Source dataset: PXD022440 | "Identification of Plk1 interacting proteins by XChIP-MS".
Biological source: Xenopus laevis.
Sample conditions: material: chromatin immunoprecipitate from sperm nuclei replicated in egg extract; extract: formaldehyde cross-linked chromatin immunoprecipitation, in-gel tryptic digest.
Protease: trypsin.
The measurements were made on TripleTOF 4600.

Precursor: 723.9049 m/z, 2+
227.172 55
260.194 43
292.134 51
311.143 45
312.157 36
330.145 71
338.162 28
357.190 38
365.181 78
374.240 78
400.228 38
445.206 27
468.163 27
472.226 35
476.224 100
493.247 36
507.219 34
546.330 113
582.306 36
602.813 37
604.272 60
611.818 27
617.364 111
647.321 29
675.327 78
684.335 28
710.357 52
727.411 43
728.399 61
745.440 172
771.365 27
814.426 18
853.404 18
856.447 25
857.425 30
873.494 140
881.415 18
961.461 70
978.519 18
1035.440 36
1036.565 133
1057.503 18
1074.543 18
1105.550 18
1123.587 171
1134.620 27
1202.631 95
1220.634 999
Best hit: LIPSYQQAATNLK
Probability correct: 99%
Modified residues: none; Molecular formula: C65H107N17O20; Residues the ladder does not order: S4-Y5, A9-T10, L12-K13
Annotated peaks:
- b2+, 227.172
- y2+, 260.194
- y3+, 374.240
- int SYQQ, 507.219
- y5+, 546.330
- int PSYQQ, 604.272
- y6+, 617.364
- y7-H2O+, 727.411
- y7-NH3+, 728.399
- y8-NH3+, 856.447
- y8+, 873.494
- y10-H2O+, 1105.550
- y10+, 1123.587
- y11-H2O+, 1202.631
- y11+, 1220.634